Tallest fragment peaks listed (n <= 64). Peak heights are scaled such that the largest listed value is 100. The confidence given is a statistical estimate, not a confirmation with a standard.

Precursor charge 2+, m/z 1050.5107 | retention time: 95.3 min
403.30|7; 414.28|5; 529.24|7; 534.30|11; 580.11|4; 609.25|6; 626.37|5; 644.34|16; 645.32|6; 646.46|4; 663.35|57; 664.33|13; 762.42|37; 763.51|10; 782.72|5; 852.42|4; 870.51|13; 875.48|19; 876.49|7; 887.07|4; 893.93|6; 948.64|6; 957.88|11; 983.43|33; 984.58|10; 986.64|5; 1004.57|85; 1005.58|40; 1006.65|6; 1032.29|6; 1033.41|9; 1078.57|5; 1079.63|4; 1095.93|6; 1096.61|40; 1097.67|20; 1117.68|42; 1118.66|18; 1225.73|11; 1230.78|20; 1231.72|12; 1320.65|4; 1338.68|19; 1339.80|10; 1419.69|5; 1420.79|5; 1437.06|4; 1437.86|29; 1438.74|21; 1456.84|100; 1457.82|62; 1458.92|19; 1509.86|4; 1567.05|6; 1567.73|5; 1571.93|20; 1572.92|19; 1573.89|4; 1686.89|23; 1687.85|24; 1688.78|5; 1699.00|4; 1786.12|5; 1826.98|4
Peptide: ADQVDDPELIELVEMEVR [99%]
Share of listed intensity explained: 88%
Source protein: Elongation factor Tu (tuf, G0VNG4)
Protein's organism: Megasphaera elsdenii
Fragment annotation: 403.30 -> y(3), 414.28 -> b(4), 529.24 -> b(5), 534.30 -> y(4), 626.37 -> b(6)-H2O, 644.34 -> b(6), 663.35 -> y(5), 664.33 -> y(5) M+1, 762.42 -> y(6), 763.51 -> y(6) M+1, 852.42 -> b(8)-H2O, 870.51 -> b(8), 875.48 -> y(7), 876.49 -> y(7) M+1, 948.64 -> y(16)-H2O++, 957.88 -> y(16)++, 983.43 -> b(9), 984.58 -> b(9) M+1, 986.64 -> y(8)-H2O, 1004.57 -> y(8), 1005.58 -> y(8) M+1, 1078.57 -> b(10)-H2O, 1096.61 -> b(10), 1097.67 -> b(10) M+1, 1117.68 -> y(9), 1118.66 -> y(9) M+1, 1225.73 -> b(11), 1230.78 -> y(10), 1231.72 -> y(10) M+1, 1320.65 -> b(12)-H2O, 1338.68 -> b(12), 1339.80 -> b(12) M+1, 1419.69 -> b(13)-H2O, 1420.79 -> b(13)-NH3, 1437.86 -> b(13), 1438.74 -> b(13) M+1, 1456.84 -> y(12), 1457.82 -> y(12) M+1, 1571.93 -> y(13), 1572.92 -> y(13) M+1, 1686.89 -> y(14), 1687.85 -> y(14) M+1, 1826.98 -> b(16)

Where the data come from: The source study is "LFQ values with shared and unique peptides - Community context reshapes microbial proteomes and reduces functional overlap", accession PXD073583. The sample: medium: YCFA medium. Protein digestion was performed with trypsin. The method of fragmentation was CID. Expect fragment mass errors of up to 0.5 m/z.